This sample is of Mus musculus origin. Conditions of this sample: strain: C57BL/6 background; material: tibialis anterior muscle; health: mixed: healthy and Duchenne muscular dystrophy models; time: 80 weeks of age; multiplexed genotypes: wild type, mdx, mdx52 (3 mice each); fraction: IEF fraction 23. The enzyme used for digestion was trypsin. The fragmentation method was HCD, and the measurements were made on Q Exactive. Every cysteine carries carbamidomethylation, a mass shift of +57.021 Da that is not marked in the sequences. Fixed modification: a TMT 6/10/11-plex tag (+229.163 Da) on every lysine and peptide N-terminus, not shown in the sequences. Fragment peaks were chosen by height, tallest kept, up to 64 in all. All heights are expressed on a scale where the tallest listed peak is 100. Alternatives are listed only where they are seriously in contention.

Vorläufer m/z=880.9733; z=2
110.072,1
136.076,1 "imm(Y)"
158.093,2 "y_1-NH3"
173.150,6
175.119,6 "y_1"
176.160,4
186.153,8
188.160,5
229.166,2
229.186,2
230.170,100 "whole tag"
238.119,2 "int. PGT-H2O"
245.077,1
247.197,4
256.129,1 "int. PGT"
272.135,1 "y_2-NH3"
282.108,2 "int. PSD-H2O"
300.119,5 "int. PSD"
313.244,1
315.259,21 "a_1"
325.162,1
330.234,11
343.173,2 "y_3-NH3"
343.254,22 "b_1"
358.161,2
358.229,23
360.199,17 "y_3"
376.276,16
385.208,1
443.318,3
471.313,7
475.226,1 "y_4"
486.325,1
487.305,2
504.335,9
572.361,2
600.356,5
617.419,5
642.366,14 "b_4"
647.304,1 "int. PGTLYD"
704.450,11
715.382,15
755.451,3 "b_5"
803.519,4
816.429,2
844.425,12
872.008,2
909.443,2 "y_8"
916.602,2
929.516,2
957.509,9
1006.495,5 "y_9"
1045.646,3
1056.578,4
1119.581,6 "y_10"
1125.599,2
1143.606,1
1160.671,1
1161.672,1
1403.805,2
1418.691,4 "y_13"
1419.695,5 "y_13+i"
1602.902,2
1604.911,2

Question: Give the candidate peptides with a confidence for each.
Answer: LPSDLPGTLYDANR
ID confidence: 99%
Likely interfering peptide: QLEDELVSLQK, charge 2, m/z 880.51; its peaks: 376.276 y_1, 471.313 b_2, 504.335 y_2, 600.356 b_3, 617.419 y_3, 704.450 y_4, 715.382 b_4, 803.519 y_5, 844.425 b_5, 916.602 y_6, 957.509 b_6, 1045.646 y_7, 1056.578 b_7, 1143.606 b_8, 1160.671 y_8